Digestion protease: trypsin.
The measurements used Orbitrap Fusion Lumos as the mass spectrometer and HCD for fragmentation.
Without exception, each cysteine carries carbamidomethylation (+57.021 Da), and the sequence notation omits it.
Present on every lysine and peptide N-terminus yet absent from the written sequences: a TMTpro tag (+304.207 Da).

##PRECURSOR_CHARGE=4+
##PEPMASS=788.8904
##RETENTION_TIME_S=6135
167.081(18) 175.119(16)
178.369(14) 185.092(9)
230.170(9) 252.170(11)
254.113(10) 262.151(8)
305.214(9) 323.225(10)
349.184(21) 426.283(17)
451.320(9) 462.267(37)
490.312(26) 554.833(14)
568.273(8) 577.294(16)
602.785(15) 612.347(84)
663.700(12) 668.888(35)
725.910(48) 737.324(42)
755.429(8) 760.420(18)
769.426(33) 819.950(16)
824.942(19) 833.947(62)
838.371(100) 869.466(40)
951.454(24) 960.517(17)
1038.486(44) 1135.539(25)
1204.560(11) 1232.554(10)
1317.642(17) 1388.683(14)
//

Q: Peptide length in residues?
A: 22 amino acid residues.

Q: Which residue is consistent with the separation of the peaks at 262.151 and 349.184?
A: The spacing comes out at 87.033. That corresponds to serine (S), residue mass 87.032.

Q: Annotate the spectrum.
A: 175.12: y1+, 262.15: y2+, 349.18: y3+, 462.27: y4+, 577.29: y5+, 737.32: y6+, 838.37: y7+, 951.45: y8+, 1038.49: y9+, 1135.54: y10+, 568.27: y10++, 426.28: b2++, 490.31: b3++, 554.83: b4++, 612.35: b5++, 668.89: b6++, 725.91: b7++, 769.43: b8++, 833.95: b9++, 869.47: b10++, 1204.56: y11-H3PO4+, 602.79: y11-H3PO4++, 1317.64: y12-H3PO4+, 1388.68: y13-H3PO4+, 760.42: b8-H2O++, 824.94: b9-H2O++, 960.52: b12-H3PO4++, 167.08: internal PS-H2O, 185.09: internal PS, 305.21: tag ion

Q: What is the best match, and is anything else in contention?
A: NKQEDLNSEALS(ph)PSITCDLSSR (very strong, 99%)